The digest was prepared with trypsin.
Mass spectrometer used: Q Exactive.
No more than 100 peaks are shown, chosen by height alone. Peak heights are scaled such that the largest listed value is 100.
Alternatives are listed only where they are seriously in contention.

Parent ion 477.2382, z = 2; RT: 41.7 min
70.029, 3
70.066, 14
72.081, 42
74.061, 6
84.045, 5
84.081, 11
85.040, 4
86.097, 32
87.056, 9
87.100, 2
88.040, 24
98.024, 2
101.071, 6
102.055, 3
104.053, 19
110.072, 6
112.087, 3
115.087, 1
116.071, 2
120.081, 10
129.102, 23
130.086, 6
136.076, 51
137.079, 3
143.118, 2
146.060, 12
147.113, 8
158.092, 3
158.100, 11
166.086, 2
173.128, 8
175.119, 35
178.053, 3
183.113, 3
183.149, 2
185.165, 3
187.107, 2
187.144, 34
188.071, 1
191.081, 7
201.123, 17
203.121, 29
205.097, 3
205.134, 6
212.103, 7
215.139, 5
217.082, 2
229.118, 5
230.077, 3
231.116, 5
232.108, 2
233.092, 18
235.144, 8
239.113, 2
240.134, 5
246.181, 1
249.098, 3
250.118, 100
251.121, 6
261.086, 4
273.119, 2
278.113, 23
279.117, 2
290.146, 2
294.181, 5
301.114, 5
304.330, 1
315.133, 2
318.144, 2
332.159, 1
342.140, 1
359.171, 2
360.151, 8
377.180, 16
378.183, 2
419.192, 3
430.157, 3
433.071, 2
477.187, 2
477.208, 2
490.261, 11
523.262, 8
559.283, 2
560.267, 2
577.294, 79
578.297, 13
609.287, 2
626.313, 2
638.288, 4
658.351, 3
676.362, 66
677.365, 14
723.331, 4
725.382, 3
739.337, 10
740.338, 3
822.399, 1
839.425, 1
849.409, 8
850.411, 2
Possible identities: {"NYVSLSDR": "99%"}
Mods: none
Molecular formula: C40H64N12O15
Error: +0.5 ppm
Measured neutral mass: 952.462 Da
Residues whose order the peaks leave open: none
Fragment ions:
| m/z | ion |
|---|---|
| 175.119 | y1 |
| 290.146 | y2 |
| 490.261 | y4 |
| 676.362 | y6 |
| 839.425 | y7 |
| 278.113 | b2 |
| 377.180 | b3 |
| 577.294 | b5 |
| 158.092 | y1-NH3 |
| 273.119 | y2-NH3 |
| 658.351 | y6-H2O |
| 822.399 | y7-NH3 |
| 261.086 | b2-NH3 |
| 359.171 | b3-H2O |
| 360.151 | b3-NH3 |
| 559.283 | b5-H2O |
| 560.267 | b5-NH3 |
| 87.056 | a1 |
| 250.118 | a2 |
| 173.128 | internal SL-CO |
| 183.113 | internal SL-H2O |
| 187.107 | internal VS |
| 201.123 | internal SL |
| 72.081 | imm. V |
| 86.097 | imm. L/I |
| 88.040 | imm. D |
| 112.087 | imm. R-NH3 |
| 136.076 | imm. Y |
| 87.100 | imm. L/I 13C |
| 137.079 | imm. Y 13C |
| 251.121 | a2 13C |
| 279.117 | b2 13C |
| 378.183 | b3 13C |
| 578.297 | b5 13C |
| 677.365 | y6 13C |